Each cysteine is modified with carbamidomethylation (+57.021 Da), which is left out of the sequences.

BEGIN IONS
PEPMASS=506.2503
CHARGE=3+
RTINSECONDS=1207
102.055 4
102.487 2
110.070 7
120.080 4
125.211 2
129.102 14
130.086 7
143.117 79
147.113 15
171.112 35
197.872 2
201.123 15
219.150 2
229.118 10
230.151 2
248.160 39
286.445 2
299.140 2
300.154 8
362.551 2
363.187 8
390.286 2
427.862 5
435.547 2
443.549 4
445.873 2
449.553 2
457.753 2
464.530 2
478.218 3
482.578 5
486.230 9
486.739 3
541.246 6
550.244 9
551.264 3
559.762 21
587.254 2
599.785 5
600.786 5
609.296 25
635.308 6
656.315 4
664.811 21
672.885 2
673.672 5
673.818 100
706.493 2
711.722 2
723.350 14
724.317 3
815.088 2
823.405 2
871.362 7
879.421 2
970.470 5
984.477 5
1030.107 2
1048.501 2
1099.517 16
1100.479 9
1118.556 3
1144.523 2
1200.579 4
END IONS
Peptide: AVEVFHREADDTK - 99%
Modifications: none
Formula: C65H101N19O23
Precursor mass error: -1.8 ppm
Share of listed intensity explained: 76%
Backbone bonds with an ion: 9 of 12
Protein match: Spectrin alpha chain, erythrocytic 1 (SPTA1, P02549)
Protein positions: 1184-1196
Matched peaks:
147.113 → y1 +K
248.160 → y2 +T
363.187 → y3 +D
478.218 → y4 +D
486.230 → y8 2+
559.762 → y9 2+ +F
609.296 → y10 2+ +V
673.818 → y11 2+ +E
723.350 → y12 2+ +V
171.112 → b2 +AV
300.154 → b3 +E
129.102 → y1-H2O
130.086 → y1-NH3
230.151 → y2-H2O
600.786 → y10-NH3 2+
664.811 → y11-H2O 2+
143.117 → a2
201.123 → internal-VE-CO
229.118 → internal-VE
102.055 → immonium E
110.070 → immonium H
120.080 → immonium F

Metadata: Sample from Homo sapiens. Precursors were fragmented using HCD.